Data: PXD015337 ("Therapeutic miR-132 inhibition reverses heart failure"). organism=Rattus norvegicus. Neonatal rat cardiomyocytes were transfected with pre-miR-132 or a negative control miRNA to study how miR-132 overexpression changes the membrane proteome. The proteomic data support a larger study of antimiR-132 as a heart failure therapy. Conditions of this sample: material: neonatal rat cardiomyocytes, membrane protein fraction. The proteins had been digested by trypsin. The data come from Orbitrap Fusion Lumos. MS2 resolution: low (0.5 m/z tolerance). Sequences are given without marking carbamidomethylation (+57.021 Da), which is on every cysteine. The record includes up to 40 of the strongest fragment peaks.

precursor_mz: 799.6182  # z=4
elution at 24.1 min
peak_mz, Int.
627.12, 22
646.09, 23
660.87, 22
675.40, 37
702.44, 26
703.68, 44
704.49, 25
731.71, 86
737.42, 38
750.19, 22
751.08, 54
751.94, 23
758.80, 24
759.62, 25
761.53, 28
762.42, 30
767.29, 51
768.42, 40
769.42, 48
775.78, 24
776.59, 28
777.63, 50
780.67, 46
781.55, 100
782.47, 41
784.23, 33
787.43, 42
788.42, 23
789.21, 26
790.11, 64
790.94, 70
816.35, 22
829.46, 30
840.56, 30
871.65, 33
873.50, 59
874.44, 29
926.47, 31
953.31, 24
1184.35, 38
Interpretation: TGRGEAEQPGGGGHGPAPQHTETLGFYESDR
How sure: probable
Modifications: none
Elemental formula: C134H199N43O49
Calculated mass: 3194.4402 Da
Mass error: +1.1 ppm
Explained intensity: 28%
Backbone bonds with an ion: 9 of 30
Protein: Transmembrane anterior posterior transformation 1 (Tapt1, A0A8I6A632)
Position in protein: 189-219
Taxon: Rattus norvegicus
Peak annotations: y6 (816.35), y7 +G (873.50), y17++ (953.31), y23++ (1184.35), y23+++ (790.11), b8 (829.46), b9 +P (926.47), b17++ (758.80), b19++ +PQ (871.65), b20+++ +H (627.12), b21+++ +T (660.87), b17-H2O++ (750.19), y7 13C (874.44)